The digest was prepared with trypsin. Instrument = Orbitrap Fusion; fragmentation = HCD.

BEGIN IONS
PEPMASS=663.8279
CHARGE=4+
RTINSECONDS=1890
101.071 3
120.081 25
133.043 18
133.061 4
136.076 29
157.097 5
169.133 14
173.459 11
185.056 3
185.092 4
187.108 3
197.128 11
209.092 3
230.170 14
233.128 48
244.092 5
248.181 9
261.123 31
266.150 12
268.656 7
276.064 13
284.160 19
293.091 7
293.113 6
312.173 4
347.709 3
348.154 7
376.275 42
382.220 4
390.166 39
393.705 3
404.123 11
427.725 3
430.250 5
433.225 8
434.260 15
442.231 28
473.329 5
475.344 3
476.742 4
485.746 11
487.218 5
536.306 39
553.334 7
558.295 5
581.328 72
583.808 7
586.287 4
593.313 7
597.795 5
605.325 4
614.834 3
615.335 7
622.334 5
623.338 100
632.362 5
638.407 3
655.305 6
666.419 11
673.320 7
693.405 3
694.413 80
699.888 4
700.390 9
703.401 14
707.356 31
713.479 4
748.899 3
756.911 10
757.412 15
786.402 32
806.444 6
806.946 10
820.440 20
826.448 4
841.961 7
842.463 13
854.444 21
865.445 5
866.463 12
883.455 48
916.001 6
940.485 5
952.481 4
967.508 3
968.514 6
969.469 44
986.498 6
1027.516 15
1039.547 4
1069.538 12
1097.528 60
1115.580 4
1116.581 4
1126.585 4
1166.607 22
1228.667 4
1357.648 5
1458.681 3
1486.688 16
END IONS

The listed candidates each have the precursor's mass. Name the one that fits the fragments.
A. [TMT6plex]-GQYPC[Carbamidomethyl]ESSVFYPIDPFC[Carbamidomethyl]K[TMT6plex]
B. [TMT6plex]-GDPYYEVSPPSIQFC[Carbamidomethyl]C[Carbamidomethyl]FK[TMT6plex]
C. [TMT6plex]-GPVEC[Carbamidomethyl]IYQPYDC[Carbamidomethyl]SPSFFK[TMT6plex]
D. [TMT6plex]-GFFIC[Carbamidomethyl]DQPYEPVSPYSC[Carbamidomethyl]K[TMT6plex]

[TMT6plex]-GFFIC[Carbamidomethyl]DQPYEPVSPYSC[Carbamidomethyl]K[TMT6plex], candidate D.

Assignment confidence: 0.99
Labelled peaks: immonium Q = 101.071 | immonium F = 120.081 | immonium C(cam) = 133.043 | immonium Y = 136.076 | SP-CO internal = 157.097 | PV-CO internal = 169.133 | SP internal = 185.092 | VS internal = 187.108 | PV internal = 197.128 | whole tag = 230.170 | PY-CO internal = 233.128 | DQ internal = 244.092 | PY internal = 261.123 | PVS-H2O internal = 266.150 | y2++ = 268.656 | C[Carbamidomethyl]D internal = 276.064 | PVS internal = 284.160 | YE internal = 293.113 | y3++ = 312.173 | SPY internal = 348.154 | y1+ = 376.275 | PYE internal = 390.166 | y4++ = 393.705 | C[Carbamidomethyl]DQ internal = 404.123 | y5-H2O++ = 433.225 | b2+ = 434.260 | y5++ = 442.231 | y6-H2O++ = 476.742 | y6++ = 485.746 | PYEP internal = 487.218 | y2+ = 536.306 | a3+ = 553.334 | b3+ = 581.328 | y8++ = 583.808 | PYEPV internal = 586.287 | y3-H2O+ = 605.325 | y3+ = 623.338 | a4+ = 666.419 | PYEPVS internal = 673.320 | b4+ = 694.413 | y4+ = 786.402 | a5+ = 826.448 | b5+ = 854.444 | y5-H2O+ = 865.445 | y5+ = 883.455 | y6-H2O+ = 952.481 | b6+ = 969.469 | a7+ = 1069.538 | b7+ = 1097.528 | y8+ = 1166.607 | b9+ = 1357.648 | b10+ = 1486.688